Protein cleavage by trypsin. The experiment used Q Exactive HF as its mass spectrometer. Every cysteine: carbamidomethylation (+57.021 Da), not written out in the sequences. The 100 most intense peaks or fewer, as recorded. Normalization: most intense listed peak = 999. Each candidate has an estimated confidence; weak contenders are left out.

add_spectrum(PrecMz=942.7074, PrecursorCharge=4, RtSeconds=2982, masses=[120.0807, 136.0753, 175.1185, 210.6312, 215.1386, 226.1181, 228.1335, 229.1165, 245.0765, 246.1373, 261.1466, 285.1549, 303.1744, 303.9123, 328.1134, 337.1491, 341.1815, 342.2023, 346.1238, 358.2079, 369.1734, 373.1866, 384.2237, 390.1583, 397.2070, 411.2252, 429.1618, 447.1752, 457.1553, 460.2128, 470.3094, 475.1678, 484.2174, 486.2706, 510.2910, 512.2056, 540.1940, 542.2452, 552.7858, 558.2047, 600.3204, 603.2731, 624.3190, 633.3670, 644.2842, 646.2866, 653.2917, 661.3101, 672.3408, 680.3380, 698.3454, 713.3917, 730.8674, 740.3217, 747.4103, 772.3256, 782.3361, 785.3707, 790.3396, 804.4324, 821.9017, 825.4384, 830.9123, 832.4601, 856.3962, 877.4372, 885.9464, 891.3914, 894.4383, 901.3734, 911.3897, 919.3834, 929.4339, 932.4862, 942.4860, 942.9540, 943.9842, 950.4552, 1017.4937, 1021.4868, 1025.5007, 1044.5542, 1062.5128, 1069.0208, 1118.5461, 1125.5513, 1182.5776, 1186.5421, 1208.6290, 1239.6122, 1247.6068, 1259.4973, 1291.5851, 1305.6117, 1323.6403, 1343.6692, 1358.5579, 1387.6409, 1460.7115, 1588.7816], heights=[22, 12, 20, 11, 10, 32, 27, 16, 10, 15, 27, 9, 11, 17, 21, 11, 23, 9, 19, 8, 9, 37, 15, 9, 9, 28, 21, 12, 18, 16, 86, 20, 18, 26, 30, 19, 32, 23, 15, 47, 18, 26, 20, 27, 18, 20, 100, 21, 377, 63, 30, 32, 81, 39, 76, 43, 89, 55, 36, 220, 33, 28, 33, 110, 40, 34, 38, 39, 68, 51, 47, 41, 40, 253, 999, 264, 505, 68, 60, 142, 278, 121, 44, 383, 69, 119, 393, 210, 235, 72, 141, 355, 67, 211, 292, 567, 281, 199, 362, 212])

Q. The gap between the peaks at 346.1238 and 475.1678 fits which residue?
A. The separation is 129.0440, consistent with glutamate (E) at residue mass 129.0426.

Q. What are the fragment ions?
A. 175.1185 = y1, 470.3094 = y4, 633.3670 = y5, 747.4103 = y6, 804.4324 = y7, 932.4862 = y8, 1208.6290 = y10, 1323.6403 = y11, 1460.7115 = y12, 730.8674 = y12^2, 1588.7816 = y13, 894.4383 = y15^2, 1025.5007 = y17^2, 1069.0208 = y18^2, 1125.5513 = y19^2, 1182.5776 = y20^2, 346.1238 = b3, 475.1678 = b4, 790.3396 = b7, 919.3834 = b8, 1291.5851 = b11, 821.9017 = y14-NH3^2, 885.9464 = y15-NH3^2, 328.1134 = b3-H2O, 457.1553 = b4-H2O, 558.2047 = b5-H2O, 772.3256 = b7-H2O, 901.3734 = b8-H2O, 1387.6409 = b12-NH3, 891.3914 = a8, 215.1386 = TI internal, 226.1181 = PQ internal, 228.1335 = IN internal, 245.0765 = DE internal, 373.1866 = PQF internal, 486.2706 = PQFI internal, 713.3917 = PQFINL internal, 120.0807 = imm(F), 136.0753 = imm(Y)

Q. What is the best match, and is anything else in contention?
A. ETDETITEPQFINLSYVQAQHDYLQGNYPVVR (prob. 99%)

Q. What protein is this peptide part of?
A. Kinesin motor domain-containing protein (PPAR00522_LOCUS4121, A0A7S0Y9G8, Polytomella parva), residues 339 to 370.

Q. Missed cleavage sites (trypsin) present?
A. No missed sites.

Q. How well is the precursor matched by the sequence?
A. We calculate m/z 942.7101, so the error is -2.9 ppm.

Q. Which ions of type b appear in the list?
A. b3, b4, b7, b8 and b11.